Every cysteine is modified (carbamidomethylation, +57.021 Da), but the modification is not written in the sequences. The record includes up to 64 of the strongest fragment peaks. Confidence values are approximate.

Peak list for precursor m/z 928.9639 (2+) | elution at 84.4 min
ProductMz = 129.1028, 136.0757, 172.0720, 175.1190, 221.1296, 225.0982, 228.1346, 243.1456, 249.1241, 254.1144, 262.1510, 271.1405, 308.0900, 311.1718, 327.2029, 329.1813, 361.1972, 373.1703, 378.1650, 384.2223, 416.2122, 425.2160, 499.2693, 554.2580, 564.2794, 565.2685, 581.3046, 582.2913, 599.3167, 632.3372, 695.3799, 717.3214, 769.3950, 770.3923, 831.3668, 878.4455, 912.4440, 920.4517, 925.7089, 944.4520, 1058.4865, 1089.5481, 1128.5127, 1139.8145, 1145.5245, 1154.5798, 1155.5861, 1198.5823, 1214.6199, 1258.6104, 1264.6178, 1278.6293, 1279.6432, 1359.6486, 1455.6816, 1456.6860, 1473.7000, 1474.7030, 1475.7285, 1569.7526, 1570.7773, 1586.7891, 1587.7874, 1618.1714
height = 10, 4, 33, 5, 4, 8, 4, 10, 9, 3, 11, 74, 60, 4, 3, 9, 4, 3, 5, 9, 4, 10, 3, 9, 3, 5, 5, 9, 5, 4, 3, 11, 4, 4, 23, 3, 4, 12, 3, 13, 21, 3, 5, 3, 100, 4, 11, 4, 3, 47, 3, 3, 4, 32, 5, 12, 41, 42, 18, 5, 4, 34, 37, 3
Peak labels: immonium Y 136.0757; b2 172.0720; y1 175.1190; int(LN) 228.1346; a3 243.1456; b3-NH3 254.1144; y2 262.1510; b3 271.1405; int(LNT-H2O) 311.1718; int(VLN) 327.2029; int(LNT) 329.1813; b4 384.2223; int(NTIS) 416.2122; y3 425.2160; y4 554.2580; b6-H2O 581.3046; b6-NH3 582.2913; b6 599.3167; b7-NH3 695.3799; y5 717.3214; y6 831.3668; precursor-NH3^2+ 920.4517; y7 944.4520; y8 1058.4865; y9 1145.5245; y10 1258.6104; y11 1359.6486; y12-H2O 1455.6816; y12-NH3 1456.6860; y12 1473.7000; y12 iso1 1474.7030; y13-NH3 1569.7526; y13 1586.7891; y13 iso1 1587.7874
Potential peptides:
1. NGVLNTISNLNYEYSR, high
Elemental formula: C80H125N23O28 | Theoretical neutral mass: 1855.9064 Da | Intensity explained: 76% | Bonds covered: 14 of 15 | Neutral mass: 1855.913 Da | Order not shown by the fragments: N1-G2

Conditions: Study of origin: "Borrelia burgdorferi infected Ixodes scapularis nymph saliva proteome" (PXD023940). Sample conditions: organism: Ixodes scapularis; material: saliva. The proteins underwent trypsin digestion. The instrument used was Q Exactive.